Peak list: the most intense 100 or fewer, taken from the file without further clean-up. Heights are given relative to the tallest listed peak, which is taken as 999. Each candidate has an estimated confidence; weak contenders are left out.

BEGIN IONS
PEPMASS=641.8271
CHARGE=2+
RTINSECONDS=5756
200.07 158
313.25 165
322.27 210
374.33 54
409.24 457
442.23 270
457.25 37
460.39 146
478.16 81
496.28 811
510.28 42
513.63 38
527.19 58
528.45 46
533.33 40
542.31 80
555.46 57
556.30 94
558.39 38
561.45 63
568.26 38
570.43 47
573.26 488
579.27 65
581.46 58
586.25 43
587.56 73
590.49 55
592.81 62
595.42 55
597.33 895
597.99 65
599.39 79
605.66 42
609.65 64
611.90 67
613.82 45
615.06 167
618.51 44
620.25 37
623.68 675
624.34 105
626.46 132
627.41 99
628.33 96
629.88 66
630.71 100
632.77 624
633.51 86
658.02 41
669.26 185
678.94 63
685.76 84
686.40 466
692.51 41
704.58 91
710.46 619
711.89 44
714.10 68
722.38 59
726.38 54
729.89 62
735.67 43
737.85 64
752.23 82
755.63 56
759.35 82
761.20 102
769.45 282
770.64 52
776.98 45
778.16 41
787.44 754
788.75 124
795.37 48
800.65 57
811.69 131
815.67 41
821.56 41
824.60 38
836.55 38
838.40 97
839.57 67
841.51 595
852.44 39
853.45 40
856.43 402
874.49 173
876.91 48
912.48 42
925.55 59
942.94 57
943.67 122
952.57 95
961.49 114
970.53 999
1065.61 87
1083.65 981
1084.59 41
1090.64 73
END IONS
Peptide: [Carbamidomethyl]-AAIEMLTSSFR
Estimated confidence: 75%
Not ruled out: other (confidence 25%)
Neutral mass: 1281.640 Da
Annotated peaks:
b2: 200.07
b3: 313.25
y2: 322.27
y3: 409.24
b4: 442.23
y4: 496.28
b5: 573.26
y5-H2O: 579.27
y5: 597.33
prec-H2O(2+): 632.77
b6: 686.40
y6-H2O: 692.51
y6: 710.46
b7-H2O: 769.45
b7-H2O M+1: 770.64
b7: 787.44
y7: 841.51
b8-H2O: 856.43
b8: 874.49
y8-H2O: 952.57
b9: 961.49
y8: 970.53
y9-H2O: 1065.61
y9: 1083.65
y9 M+1: 1084.59
b10-H2O: 1090.64

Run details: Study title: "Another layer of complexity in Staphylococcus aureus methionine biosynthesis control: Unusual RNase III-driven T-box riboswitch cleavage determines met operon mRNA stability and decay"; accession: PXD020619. Biological source: Staphylococcus aureus subsp. aureus str. Newman. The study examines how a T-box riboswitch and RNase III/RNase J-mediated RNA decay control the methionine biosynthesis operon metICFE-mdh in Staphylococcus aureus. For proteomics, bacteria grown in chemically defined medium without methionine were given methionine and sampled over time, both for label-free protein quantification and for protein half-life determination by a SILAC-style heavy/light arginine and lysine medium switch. Sample conditions: strain: Newman; material: cells; medium: chemically defined medium without methionine; treatment: methionine addition after methionine deprivation; dose: 10 mM methionine; time: 60 min after methionine addition; method: Orbitrap Elite, label-free. The protease here was trypsin. Fragmentation = CID. Fragments were measured at unit resolution, so match them within 0.5 m/z.